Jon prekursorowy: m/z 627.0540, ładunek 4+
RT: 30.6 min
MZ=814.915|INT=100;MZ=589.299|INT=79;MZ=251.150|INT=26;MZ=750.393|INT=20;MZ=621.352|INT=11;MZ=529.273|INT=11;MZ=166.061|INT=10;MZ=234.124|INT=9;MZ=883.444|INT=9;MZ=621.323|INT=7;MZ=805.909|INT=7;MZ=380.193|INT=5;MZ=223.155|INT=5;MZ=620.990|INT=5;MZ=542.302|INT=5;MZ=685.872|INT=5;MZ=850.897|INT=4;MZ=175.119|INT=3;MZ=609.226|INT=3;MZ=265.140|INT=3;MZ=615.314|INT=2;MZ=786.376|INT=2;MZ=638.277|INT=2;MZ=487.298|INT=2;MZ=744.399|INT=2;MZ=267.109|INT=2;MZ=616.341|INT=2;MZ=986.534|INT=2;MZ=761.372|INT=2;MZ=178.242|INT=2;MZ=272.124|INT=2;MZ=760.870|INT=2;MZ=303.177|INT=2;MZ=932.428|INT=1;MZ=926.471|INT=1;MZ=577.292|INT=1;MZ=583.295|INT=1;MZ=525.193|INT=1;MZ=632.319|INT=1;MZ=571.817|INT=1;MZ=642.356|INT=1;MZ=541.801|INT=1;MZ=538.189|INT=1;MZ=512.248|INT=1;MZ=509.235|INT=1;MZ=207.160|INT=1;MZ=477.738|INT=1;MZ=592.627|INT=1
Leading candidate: DGVVSVNKHSGQFTDEYLPEQR (probable)
Modifications: none
Molecular formula: C108H165N31O38
Monoisotopic mass: 2504.1932 Da
Error: -2.5 ppm
Bonds covered: 7 of 21
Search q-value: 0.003
Protein match: Nidogen-2 (NID2, Q14112)
Position in protein: 1336-1357
Taxon: Homo sapiens
Observed mass: 2504.187 Da
Stretches of unproven order: D1-V3, V4-D15, P19-E20
Marked peaks:
- 529.273: y4
- 850.897: b16^2
- 175.119: y1
- 265.140: y4^2
- 786.376: b15^2
- 272.124: b3
- 303.177: y2
- 932.428: b17^2
- 642.356: y5
- 512.248: y4-17
Looks chimeric with: IHEEEVRELQEQLAR/3 at m/z 626.99, with b2 251.150, b3 380.193, y4 487.298, b4 509.235, y5 616.341, b5 638.277, y6 744.399

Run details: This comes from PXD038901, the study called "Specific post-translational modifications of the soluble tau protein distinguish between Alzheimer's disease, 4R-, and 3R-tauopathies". This one is from Homo sapiens. Conditions of this sample: material: post mortem brain cortex. The digestion used trypsin. Note that the data were acquired on Orbitrap Fusion Lumos with HCD fragmentation.